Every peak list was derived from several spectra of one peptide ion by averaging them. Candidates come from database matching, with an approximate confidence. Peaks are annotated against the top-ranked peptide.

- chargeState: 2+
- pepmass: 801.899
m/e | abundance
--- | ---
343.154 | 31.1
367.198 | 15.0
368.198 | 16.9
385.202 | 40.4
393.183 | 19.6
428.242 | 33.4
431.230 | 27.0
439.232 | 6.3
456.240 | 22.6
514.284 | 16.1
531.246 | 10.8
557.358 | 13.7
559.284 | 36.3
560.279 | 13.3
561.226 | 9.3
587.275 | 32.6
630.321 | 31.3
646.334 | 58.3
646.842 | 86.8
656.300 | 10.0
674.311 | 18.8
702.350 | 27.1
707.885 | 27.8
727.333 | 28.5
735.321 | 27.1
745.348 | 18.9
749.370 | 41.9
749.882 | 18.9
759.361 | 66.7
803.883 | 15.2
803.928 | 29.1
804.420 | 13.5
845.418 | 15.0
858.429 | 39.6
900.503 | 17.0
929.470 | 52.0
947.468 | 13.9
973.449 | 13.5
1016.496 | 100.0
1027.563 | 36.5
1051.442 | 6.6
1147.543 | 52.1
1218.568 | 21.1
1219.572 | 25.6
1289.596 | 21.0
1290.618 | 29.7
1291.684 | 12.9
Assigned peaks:
367.20 → b4-H2O
385.20 → b4
428.24 → a5
431.23 → y3
456.24 → b5
559.28 → y4
560.28 → y4 isotope
587.28 → b6
630.32 → y5
656.30 → b7-H2O
674.31 → b7
727.33 → b8-H2O
745.35 → b8
759.36 → y6
858.43 → y7
929.47 → y8
973.45 → b10
1016.50 → y9
1147.54 → y10
1218.57 → y11
1219.57 → y11 isotope
1289.60 → y12
1290.62 → y12 isotope
Peptide call: EAIAAMSAVEAQQQR
Match probability: 99%
Close rivals: -
Modified residues: none | Theoretical neutral mass: 1601.7832 Da | Stretches of unproven order: E1-I3, Q13-R15

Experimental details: Source organism: Zea mays. Precursors were fragmented using CID.